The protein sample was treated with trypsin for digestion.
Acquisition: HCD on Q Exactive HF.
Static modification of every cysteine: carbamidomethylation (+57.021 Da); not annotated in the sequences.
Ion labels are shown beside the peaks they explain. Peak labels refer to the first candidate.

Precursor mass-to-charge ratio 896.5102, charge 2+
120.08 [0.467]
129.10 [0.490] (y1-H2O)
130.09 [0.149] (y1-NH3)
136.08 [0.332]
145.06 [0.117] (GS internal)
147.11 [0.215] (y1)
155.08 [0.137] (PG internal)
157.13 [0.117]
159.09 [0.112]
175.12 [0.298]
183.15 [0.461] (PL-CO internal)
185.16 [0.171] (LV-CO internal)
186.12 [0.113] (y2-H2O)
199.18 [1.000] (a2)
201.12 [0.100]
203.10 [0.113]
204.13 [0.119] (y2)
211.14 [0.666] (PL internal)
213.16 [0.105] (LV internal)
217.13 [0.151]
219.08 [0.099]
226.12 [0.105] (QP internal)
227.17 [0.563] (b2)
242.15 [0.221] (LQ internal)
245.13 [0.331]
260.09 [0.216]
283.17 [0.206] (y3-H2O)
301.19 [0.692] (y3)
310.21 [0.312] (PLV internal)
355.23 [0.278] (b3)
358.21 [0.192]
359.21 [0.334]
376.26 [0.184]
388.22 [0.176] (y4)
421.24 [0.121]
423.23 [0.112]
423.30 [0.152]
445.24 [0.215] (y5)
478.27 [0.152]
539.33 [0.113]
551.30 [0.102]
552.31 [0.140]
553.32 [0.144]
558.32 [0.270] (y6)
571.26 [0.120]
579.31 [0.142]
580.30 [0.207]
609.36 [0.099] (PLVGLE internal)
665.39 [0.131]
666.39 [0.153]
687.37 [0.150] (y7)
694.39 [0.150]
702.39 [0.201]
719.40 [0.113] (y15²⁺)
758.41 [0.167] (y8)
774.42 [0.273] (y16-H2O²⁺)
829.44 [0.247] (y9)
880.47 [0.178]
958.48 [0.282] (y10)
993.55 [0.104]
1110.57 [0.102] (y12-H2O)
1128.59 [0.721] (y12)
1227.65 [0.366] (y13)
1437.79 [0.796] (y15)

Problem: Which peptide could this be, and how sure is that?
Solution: LLQPLVGLEAAELGSPGK
How sure: confident

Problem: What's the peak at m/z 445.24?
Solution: That peak, m/z 445.24, is y5: the last 5 residues (GSPGK), charge 1+.

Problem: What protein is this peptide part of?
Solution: Pleckstrin homology domain containing, family G (with RhoGef domain) member 4 (Plekhg4, A0A1L1SU27), residues 540 to 557 (other genes whose proteins hold it: 1).

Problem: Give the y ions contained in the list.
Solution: y1, y2, y3, y4, y5, y6, y7, y8, y9, y10, y12, y13 and y15.

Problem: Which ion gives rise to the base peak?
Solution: At m/z 199.18 the ion is a2, which denotes the first 2 residues (LL), charge 1+, minus CO.